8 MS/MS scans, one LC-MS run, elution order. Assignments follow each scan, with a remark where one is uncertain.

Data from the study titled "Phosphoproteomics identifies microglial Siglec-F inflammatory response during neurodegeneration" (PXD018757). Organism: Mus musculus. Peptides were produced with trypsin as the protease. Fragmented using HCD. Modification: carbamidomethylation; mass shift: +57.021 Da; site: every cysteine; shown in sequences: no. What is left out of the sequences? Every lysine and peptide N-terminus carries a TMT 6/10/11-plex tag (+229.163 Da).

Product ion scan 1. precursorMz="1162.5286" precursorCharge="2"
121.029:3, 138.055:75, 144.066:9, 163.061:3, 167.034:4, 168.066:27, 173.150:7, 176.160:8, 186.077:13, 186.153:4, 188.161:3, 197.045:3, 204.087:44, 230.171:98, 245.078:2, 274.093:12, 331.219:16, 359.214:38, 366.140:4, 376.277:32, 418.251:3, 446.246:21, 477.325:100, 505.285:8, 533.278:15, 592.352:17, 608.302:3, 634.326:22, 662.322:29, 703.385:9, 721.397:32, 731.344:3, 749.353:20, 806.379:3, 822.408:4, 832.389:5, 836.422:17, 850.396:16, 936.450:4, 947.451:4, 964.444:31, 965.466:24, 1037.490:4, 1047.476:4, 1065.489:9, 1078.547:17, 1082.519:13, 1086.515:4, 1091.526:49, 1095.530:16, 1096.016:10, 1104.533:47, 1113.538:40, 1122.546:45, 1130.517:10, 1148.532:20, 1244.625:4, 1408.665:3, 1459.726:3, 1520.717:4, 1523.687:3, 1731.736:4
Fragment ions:
y2 477.325
whole tag 230.171
precursor-98^2 1113.538
b1 359.214
y4 721.397
y1 376.277
b7 964.444
b4 662.322
y6 965.466
a4 634.326
b2 446.246
b9-98 1148.532
b5 749.353
y3 592.352
y7 1078.547
y5 836.422
b6 850.396
a1 331.219
b3 533.278
y4-18 703.385
b8 1065.489
a3 505.285
b6-18 832.389
y6-18 947.451
b8-18 1047.476
a7 936.450
a6 822.408
b5-18 731.344
a2 418.251
int ED 245.078
Proposed peptide: ESSESTNTT(ph)IEDEDTK (fairly high, 90%) / ESSESTNT(ph)TIEDEDTK (very low, 10%)
Too few site-determining ions to place the modification firmly.
Organism: Mus musculus

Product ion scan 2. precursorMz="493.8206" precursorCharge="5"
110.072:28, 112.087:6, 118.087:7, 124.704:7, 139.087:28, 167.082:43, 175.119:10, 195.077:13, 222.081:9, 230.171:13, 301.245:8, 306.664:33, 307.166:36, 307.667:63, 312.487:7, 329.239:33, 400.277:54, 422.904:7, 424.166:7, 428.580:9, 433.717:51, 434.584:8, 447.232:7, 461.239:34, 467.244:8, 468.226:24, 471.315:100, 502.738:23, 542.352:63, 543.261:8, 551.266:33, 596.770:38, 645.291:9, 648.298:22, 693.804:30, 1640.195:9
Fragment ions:
b3 471.315
b4 542.352
b2 400.277
y7^2 433.717
y10-98^2 596.770
b1 329.239
imm. H 110.072
y8-98^2 468.226
whole tag 230.171
y1 175.119
y11-98^2 645.291
a1 301.245
imm. R-17 112.087
Proposed peptide: VAAAAGSGPS(ph)PPCS(ph)PGHDRER (medium, 70%) / VAAAAGS(ph)GPSPPCS(ph)PGHDRER (very low, 20%)
Too few site-determining ions to place the modification firmly.
Organism: Mus musculus

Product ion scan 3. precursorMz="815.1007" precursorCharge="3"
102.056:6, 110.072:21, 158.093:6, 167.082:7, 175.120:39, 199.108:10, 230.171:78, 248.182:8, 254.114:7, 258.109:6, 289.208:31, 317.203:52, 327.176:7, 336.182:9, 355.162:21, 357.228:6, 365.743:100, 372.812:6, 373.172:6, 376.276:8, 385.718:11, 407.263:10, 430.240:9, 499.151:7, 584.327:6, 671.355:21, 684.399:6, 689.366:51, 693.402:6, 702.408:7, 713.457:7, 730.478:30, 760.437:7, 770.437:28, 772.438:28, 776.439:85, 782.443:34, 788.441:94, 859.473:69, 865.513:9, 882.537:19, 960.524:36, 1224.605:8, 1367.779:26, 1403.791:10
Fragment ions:
y4^2 365.743
b6 788.441
whole tag 230.171
b7 859.473
b1 317.203
b5 689.366
y1 175.120
b8 960.524
precursor-98^3 782.443
a1 289.208
y4 730.478
b5-18 671.355
int PT 199.108
y5-98^2 407.263
y4-17 713.457
a6 760.437
y4-17^2 357.228
b4-18 584.327
int PTSS 373.172
y11-98^2 693.402
y1-17 158.093
Proposed peptide: SPTSSVATPSSTIST(ph)PTKR (medium, 65%) / SPTSSVATPSSTIS(ph)TPTKR (very low, 10%) / SPTSSVATPSS(ph)TISTPTKR (very low, 5%)
Too few site-determining ions to place the modification firmly.

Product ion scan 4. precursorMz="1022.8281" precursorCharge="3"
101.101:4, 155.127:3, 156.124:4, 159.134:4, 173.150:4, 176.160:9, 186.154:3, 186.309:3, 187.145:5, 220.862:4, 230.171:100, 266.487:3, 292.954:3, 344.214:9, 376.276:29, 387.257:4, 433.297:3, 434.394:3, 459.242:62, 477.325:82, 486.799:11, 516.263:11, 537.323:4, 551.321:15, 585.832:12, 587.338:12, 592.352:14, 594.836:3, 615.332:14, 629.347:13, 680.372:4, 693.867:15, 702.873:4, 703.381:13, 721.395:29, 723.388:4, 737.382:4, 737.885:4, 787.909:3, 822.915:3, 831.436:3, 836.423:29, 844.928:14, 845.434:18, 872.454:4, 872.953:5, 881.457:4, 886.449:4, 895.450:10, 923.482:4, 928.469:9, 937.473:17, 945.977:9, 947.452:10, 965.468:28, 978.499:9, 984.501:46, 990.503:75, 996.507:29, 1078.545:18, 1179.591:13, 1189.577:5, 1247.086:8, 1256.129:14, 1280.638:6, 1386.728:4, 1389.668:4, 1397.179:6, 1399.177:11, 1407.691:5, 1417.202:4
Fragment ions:
whole tag 230.171
y2 477.325
b2 459.242
y1 376.276
y5 836.423
y4 721.395
y6 965.468
y7 1078.545
b12-98^2 iso1 845.434
b6^2 551.321
b9-98^2 693.867
y3 592.352
b4 615.332
b12-98^2 844.928
y4-18 703.381
b8-98^2 629.347
y8 1179.591
b7-98^2 585.832
a4 587.338
b3 516.263
b5^2 486.799
b13-98^2 895.450
y6-18 947.452
b1 344.214
b14-98^2 945.977
y9 1280.638
b10-98^2 iso1 737.885
b10-98^2 737.382
b9-98 1386.728
b11-98^2 787.909
Proposed peptide: NDGVKES(ph)SESTNTTIEDEDTK (low, 50%) / NDGVKESS(ph)ESTNTTIEDEDTK (low, 45%)
Too few site-determining ions to place the modification firmly.
Organism: Mus musculus

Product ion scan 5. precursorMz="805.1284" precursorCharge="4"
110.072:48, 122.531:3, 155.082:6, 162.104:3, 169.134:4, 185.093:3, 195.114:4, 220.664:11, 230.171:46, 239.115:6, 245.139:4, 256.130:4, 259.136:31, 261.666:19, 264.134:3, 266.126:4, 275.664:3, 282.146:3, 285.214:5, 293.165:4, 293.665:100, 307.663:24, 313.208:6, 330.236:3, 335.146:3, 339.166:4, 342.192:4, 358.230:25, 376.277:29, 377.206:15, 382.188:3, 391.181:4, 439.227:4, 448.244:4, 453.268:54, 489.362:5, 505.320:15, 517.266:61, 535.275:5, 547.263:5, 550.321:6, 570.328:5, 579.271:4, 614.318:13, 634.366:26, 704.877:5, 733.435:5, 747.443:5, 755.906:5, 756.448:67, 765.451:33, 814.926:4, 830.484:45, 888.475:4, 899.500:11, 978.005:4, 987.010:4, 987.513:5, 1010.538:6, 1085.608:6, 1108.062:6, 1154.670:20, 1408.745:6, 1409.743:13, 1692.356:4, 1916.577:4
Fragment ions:
b3-98 517.266
imm. H 110.072
whole tag 230.171
y5 830.484
y1 376.277
y3 634.366
b1 377.206
y2 505.320
b4-98 614.318
y6-98 899.500
y10-98 1408.745
y16-98^2 iso1 987.513
y10-98^2 704.877
y4 733.435
int PPSG 339.166
b2 448.244
y16-98^2 987.010
int PSA 256.130
int PPS 282.146
int PFH 382.188
int PPS-18 264.134
Proposed peptide: M(ox)AS(ph)PPPSGPPSAAHTPFHQS(ph)PVEEK (fairly high, 95%)
Organism: Mus musculus

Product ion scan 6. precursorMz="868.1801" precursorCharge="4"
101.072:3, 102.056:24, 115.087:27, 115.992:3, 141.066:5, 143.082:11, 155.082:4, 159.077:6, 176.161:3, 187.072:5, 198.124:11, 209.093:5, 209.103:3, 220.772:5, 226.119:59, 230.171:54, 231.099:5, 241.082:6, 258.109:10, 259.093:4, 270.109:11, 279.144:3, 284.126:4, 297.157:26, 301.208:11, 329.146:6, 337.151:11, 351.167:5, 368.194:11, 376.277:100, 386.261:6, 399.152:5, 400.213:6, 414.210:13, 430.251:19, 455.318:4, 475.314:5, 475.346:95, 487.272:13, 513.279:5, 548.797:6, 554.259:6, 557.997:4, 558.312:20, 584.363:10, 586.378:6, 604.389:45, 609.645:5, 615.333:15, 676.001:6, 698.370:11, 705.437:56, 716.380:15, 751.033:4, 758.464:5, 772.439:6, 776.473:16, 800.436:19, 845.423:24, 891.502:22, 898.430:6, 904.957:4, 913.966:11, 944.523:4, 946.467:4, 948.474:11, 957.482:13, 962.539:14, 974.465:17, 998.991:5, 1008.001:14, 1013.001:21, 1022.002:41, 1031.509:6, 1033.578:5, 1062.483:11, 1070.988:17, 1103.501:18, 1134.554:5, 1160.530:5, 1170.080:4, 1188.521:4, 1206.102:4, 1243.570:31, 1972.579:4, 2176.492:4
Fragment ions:
y1 376.277
y2 475.346
int PQ 226.119
y4 705.437
whole tag 230.171
y3 604.389
b16-98^2 1022.002
b11-98 1243.570
int AA-28 115.087
int PQA 297.157
imm. E 102.056
b7 845.423
y6 891.502
b4 558.312
int PKESE 800.436
b2 430.251
b9 1103.501
b16^2 1070.988
b8 974.465
y5 776.473
b5 615.333
b6 716.380
y7 962.539
b3 487.272
b15-98^2 957.482
int PQAA 368.194
int PQ-28 198.124
b6-18 698.370
b16-17^2 1062.483
int AA 143.082
b1 301.208
b14-98^2 913.966
int PKE 584.363
int EGA 258.109
int EE-18 241.082
b13^2 898.430
y3-18 586.378
int GT 159.077
int AAAD 329.146
int PQAAAD 554.259
y8 1033.578
b10 1160.530
int EG 187.072
y5-18 758.464
int GT-18 141.066
b18-98^2 1134.554
int TE 231.099
int PK 455.318
b19-98^2 1170.080
a8 946.467
y7-18 944.523
int EE 259.093
imm. Q 101.072
Proposed peptide: AEGAGTEEEGT(ph)PKESEPQAAADATEVK (high, 99%)
Organism: Mus musculus

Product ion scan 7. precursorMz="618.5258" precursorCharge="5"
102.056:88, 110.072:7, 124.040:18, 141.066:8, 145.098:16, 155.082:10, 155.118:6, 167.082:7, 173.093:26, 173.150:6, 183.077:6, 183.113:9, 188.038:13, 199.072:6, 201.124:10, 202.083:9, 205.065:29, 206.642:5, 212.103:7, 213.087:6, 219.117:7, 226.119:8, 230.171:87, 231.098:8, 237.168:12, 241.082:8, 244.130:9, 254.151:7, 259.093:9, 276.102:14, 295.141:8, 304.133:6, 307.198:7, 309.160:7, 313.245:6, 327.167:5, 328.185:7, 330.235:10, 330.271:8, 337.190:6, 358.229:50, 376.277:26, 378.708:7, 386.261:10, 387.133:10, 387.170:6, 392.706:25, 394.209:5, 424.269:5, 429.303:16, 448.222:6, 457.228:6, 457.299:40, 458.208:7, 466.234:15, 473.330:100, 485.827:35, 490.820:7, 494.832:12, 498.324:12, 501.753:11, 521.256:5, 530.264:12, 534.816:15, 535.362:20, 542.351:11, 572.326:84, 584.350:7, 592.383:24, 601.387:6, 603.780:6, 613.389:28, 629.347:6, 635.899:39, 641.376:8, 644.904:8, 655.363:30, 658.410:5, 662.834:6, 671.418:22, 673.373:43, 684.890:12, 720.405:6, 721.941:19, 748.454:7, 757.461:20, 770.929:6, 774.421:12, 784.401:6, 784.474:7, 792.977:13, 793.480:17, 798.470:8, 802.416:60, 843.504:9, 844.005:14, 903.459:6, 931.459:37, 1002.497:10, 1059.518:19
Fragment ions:
y2 473.330
imm. E 102.056
whole tag 230.171
b3 572.326
b5 802.416
b1 358.229
b4 673.373
b2 457.299
y8-98^2 635.899
b6 931.459
y5-98^2 485.827
b4-18 655.363
int GM(ox) 205.065
y4-98 613.389
int TA 173.093
y1 376.277
y7-98^2 592.383
y9-98^2 671.418
y11-98^2 757.461
y6-98^2 535.362
b8 1059.518
y10-98^2 721.941
y12-98^2 iso1 793.480
a2 429.303
int TA-28 145.098
y5^2 534.816
y13-98^2 iso1 844.005
int AGM(ox) 276.102
y12-98^2 792.977
y2^2 237.168
a5 774.421
y8^2 684.890
y3-98 542.351
b7 1002.497
a1 330.235
int TA-18 155.082
int VT 201.124
int EE 259.093
int VT-18 183.113
int SN 202.083
int TAA 244.130
y13-98^2 843.504
int TE 231.098
int EE-18 241.082
y7^2 641.376
int TAA-18 226.119
y6^2 584.350
y4-98^2 307.198
b5-18 784.401
int TE-18 213.087
a6 903.459
y9^2 720.405
int GM(ox)V 304.133
y10^2 770.929
int SNVK 658.410
Proposed peptide: QVDTEEAGM(ox)VTAATASNVKAS(ph)PK (high, 99%)
Organism: Mus musculus

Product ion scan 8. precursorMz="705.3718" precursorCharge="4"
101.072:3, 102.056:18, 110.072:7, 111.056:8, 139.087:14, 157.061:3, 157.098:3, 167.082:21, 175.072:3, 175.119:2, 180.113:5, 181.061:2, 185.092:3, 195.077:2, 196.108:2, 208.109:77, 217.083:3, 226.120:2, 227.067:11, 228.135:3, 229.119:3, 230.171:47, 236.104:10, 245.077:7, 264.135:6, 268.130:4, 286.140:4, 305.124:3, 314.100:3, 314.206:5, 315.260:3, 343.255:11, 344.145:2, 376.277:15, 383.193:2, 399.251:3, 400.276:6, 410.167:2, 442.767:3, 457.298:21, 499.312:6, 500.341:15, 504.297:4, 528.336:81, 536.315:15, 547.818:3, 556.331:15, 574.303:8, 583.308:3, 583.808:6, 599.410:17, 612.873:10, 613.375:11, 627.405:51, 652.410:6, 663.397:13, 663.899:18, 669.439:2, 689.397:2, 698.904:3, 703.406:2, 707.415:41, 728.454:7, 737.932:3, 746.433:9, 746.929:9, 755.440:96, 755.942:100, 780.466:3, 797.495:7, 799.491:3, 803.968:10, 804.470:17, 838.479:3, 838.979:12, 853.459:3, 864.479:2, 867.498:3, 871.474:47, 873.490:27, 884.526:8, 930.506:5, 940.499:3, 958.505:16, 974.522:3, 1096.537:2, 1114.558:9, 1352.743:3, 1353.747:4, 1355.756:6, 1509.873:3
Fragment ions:
y12^2 iso1 755.942
y12^2 755.440
b4 528.336
b5 627.405
whole tag 230.171
b7 871.474
b3 457.298
int PS-18 167.082
y10^2 iso1 663.899
imm. E 102.056
a5 599.410
y13^2 iso1 804.470
b8 958.505
y1 376.277
y13^3 536.315
y8^2 556.331
a4 500.341
y10^2 663.397
int ED-18 227.067
y9^2 iso1 613.375
b1 343.255
y13^2 803.968
y9^2 612.873
b10-98 1114.558
y12-17^2 746.929
y12-18^2 746.433
y6 884.526
y5 797.495
int ED 245.077
imm. H 110.072
b2 400.276
y7^2 499.312
y3-17 652.410
a8 930.506
int PST-18 268.130
int PST 286.140
y6^2 442.767
b8-18 940.499
int SS 175.072
y14-98^2 838.479
y6-17 867.498
int ED-28 217.083
int PS-28 157.098
y12 1509.873
int LN 228.135
y8-17^2 547.818
int VE 229.119
int PS 185.092
y5-17 780.466
a1 315.260
int SS-18 157.061
y5^2 399.251
b7-18 853.459
y18^2 1096.537
y3 669.439
int VED 344.145
int PPST 383.193
Proposed peptide: LGGAVEDSSS(ph)PPSTLNLSGAHRK (fairly high, 95%)
Organism: Mus musculus